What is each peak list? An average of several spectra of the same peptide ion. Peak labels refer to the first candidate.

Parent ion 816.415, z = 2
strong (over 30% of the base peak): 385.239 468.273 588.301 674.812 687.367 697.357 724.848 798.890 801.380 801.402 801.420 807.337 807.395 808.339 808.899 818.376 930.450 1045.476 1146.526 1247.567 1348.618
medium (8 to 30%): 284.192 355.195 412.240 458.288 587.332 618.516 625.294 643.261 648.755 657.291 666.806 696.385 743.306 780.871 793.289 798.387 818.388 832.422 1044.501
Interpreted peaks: b3+ 284.19, b4+ 385.24, b5-H2O+ 468.27, b6+ 587.33, y5+ 588.30, y12++ 674.81, y6+ 687.37, y7+ 801.42, precursor-H2O++ 807.40, y8+ 930.45, b10+ 1044.50, y9+ 1045.48, y10+ 1146.53, y11+ 1247.57, y12+ 1348.62
Best hit: ALVTTTDENVGNEIR
Est. probability: 0.99
Alternatives: none in contention
Mods: none | Formula: C67H114N20O27 | Calculated mass: 1630.8162 Da | Matched intensity: 53% | Bond coverage: 8 of 14 | Stretches of unproven order: A1-V3, G11-R15

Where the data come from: Sample origin: Zea mays. How were the ions fragmented? By CID.